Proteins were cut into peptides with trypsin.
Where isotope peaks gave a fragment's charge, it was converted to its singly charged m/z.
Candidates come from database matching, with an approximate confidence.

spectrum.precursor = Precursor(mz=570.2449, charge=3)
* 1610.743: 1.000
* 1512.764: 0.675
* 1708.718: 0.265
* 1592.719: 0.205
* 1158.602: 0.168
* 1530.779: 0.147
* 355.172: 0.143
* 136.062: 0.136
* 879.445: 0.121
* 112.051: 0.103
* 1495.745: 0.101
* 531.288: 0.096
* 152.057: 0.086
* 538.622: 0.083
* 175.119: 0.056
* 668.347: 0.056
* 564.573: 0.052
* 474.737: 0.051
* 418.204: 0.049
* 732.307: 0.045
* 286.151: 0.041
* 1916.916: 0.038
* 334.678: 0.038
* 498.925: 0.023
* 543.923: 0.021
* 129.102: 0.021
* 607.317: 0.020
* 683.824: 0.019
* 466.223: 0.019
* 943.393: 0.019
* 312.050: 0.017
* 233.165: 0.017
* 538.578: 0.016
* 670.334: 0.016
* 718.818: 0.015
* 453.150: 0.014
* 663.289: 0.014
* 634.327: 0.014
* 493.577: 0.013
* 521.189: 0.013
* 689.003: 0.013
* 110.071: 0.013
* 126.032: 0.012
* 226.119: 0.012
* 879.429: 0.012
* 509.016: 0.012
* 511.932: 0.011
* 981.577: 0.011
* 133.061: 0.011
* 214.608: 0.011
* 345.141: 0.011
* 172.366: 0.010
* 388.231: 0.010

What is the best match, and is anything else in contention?
RES(+79.97)PIS(+79.97)PNHLQDR (99%)

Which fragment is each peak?
- 1708.718: parent
- 1158.602: y10-H3PO4
- 355.172: b3-H3PO4
- 879.445: y7
- 531.288: y4
- 175.119: y1
- 668.347: y5
- 564.573: parent-NH3+++
- 474.737: y8-H3PO4++
- 418.204: y3
- 732.307: b6-H3PO4
- 286.151: b2
- 334.678: y5++
- 718.818: b12-H3PO4++
- 453.150: b3
- 663.289: b5
- 521.189: b8++
- 110.071: H immonium

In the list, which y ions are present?
y1, y3, y4, y5 and y7.

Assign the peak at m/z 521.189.
The signal at m/z 521.189 is annotated b8++: the first 8 residues (RESPISPN), charge 2+.